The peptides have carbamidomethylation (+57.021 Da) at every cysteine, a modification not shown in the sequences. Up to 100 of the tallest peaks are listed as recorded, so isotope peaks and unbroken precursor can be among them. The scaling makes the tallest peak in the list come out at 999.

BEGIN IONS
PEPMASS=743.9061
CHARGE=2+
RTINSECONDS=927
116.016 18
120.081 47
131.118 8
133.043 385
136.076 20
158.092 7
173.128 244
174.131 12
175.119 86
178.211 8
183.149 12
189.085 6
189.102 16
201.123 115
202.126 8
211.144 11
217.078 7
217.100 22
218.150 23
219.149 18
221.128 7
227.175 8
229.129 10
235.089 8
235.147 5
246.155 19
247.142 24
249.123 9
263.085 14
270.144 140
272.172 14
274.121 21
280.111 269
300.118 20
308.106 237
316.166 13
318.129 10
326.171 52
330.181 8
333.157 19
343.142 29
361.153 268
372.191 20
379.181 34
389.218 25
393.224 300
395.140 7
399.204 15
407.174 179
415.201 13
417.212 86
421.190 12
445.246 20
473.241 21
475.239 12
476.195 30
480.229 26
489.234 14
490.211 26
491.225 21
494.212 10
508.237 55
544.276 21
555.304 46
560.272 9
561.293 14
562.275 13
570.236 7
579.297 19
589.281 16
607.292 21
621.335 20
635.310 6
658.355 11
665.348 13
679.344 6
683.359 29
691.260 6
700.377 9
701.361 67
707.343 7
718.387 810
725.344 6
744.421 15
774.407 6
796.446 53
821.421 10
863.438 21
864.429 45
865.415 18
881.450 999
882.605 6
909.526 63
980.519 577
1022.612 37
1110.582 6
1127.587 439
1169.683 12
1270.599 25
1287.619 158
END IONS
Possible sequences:
1. SETFLLLQPWPR	0.90
PTMs: none | Molecular formula: C71H107N17O18 | Precursor mass error: -0.2 ppm | Share of listed intensity explained: 6% | Bond coverage: 8 of 11 | Measured neutral mass: 1485.798 Da
Fragment ions: 120.081 Imm-F, 158.092 y1-NH3, 175.119 y1, 189.085 a2, 272.172 y2, 300.118 b3-H2O, 318.129 b3, 555.304 y4, 560.272 b5-H2O, 683.359 y5, 796.446 y6, 909.526 y7, 1022.612 y8, 1169.683 y9

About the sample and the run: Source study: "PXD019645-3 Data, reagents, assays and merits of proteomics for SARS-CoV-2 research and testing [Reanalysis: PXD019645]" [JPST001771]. Sample conditions: material: cells. Cleaved with trypsin. Instrument: Orbitrap Fusion Lumos.